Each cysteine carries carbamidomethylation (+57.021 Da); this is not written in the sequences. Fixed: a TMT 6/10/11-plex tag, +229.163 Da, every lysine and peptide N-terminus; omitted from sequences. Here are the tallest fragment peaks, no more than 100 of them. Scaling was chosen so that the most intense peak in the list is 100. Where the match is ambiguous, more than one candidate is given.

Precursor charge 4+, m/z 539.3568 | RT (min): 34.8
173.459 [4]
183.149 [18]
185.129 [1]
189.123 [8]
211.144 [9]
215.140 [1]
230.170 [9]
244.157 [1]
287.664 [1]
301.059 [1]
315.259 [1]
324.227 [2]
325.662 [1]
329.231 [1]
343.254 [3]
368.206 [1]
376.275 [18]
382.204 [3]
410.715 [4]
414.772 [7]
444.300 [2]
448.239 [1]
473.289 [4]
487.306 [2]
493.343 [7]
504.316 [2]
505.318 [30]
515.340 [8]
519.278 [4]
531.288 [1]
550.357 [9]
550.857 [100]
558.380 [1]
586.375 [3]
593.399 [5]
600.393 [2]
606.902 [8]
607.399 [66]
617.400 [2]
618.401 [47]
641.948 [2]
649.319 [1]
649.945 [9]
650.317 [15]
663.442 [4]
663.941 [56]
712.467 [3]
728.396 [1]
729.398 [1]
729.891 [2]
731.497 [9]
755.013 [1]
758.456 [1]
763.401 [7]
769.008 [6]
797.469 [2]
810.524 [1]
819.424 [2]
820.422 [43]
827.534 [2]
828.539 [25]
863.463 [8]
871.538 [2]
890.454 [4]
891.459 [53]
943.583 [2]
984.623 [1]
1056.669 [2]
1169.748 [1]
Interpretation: ITAIKDIIPILEK
Conf.: 99%
Modified residues: only the fixed ones | Molecular formula: C93[13C]12H183N18[15N]3O25 | Theoretical neutral mass: 2153.4008 Da | Share of listed intensity explained: 65% | Cleavages seen: 11 of 12 | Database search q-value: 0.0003 | Stretches of unproven order: I4-K5
Fragment ions: [(550.857, "b6++"), (607.399, "b7++"), (663.941, "b8++"), (618.401, "y3"), (505.318, "y2"), (828.539, "y5"), (183.149, "int. IP-CO"), (376.275, "y1"), (230.170, "tag ion"), (211.144, "int. IP"), (515.340, "b3"), (414.772, "y5++"), (493.343, "b5++"), (769.008, "b10++"), (473.289, "int. KD"), (712.467, "b9++"), (343.254, "b1"), (586.375, "int. IKD"), (324.227, "int. IIP"), (487.306, "y2-H2O"), (444.300, "b2"), (600.393, "y3-H2O"), (315.259, "a1"), (185.129, "int. AI"), (244.157, "y2-H2O++"), (810.524, "y5-H2O")]

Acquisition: The sample was prepared from Arabidopsis thaliana. Sample conditions: material: seedling. Protein cleavage by trypsin. The fragmentation method was HCD, and the measurements were made on Q Exactive.